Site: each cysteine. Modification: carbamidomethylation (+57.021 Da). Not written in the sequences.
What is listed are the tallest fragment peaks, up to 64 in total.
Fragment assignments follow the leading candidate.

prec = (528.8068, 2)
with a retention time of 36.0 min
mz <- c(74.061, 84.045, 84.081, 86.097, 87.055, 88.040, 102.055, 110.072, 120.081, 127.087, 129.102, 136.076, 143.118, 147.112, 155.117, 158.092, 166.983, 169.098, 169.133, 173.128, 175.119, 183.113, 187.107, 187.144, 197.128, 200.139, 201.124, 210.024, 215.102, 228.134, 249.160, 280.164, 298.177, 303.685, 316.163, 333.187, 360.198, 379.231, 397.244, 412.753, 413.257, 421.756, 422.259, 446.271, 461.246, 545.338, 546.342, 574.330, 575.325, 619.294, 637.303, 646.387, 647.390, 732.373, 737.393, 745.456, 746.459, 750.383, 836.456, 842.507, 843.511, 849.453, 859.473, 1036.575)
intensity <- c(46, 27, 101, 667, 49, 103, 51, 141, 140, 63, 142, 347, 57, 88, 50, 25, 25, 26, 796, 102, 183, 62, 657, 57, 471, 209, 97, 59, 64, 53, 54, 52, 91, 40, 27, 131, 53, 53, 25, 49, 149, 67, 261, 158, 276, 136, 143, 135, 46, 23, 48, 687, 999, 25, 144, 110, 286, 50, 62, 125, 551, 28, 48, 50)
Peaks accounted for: 175.12 y(1) +R; 333.19 y(3) +GT; 446.27 y(4) +L; 545.34 y(5) +V; 646.39 y(6) +T; 745.46 y(7) +V; 842.51 y(8) +P; 421.76 y(8)(2+); 215.10 b(2) +DV; 158.09 y(1)-17; 316.16 y(3)-17; 412.75 y(8)-18(2+); 88.04 a(1); 187.11 a(2); 280.16 int PVT-18; 298.18 int PVT; 397.24 int VPVT; 74.06 Imm-T; 86.10 Imm-L/I
Leading candidate: DVPVTVLGTR (confidence 0.99)
Elemental formula: C46H81N13O15
Monoisotopic mass: 1055.5975 Da
Precursor error: +1.5 ppm
Matched intensity: 34%
Cleavages seen: 7 of 9
Observed mass: 1055.599 Da
Order not shown by the fragments: D1-V2, G8-T9

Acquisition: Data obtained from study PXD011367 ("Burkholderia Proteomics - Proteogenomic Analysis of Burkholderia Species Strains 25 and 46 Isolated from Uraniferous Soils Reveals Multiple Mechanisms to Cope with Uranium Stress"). Origin (species): Burkholderia sp. H5.7(2011). The sample: strain: SRS-46; genome: SAMN08567954; material: cells; treatment: uranyl nitrate; dose: 1000 µM uranium; time: 1 day; medium: 4 M medium with 0.04% yeast extract. The sample was digested using trypsin. The instrument was Q Exactive.